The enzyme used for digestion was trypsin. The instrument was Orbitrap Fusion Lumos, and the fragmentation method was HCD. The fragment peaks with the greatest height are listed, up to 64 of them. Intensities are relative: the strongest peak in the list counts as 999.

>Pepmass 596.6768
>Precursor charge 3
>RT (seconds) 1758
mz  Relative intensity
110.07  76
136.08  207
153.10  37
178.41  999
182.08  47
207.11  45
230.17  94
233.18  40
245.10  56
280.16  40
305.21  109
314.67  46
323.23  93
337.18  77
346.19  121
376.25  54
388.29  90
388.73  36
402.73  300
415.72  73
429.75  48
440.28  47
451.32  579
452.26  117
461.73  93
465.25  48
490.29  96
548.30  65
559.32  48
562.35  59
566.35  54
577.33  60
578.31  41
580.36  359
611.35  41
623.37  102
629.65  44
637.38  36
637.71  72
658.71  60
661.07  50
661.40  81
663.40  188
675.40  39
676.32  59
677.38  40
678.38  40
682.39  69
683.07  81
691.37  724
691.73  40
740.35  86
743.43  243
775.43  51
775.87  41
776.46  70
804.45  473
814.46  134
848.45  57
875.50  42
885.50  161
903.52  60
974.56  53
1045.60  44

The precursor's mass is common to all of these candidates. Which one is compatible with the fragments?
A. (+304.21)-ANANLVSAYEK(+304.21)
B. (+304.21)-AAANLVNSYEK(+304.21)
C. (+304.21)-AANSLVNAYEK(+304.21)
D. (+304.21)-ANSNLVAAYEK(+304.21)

Result: D, (+304.21)-ANSNLVAAYEK(+304.21). For the b and y ions, the match counts are 8 for A, 5 for B, 7 for C and 13 for D.

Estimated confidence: 99%
Peak assignments:
ion	m/z
y1	451.32
y2	580.36
y3	743.43
y4	814.46
y5	885.50
b1	376.25
b2	490.29
b3	577.33
b4	691.37
b5	804.45
b6	903.52
b7	974.56
b8	1045.60
y2-H2O	562.35
b3-H2O	559.32
a5	776.46
imm Y	136.08
tag ion	305.21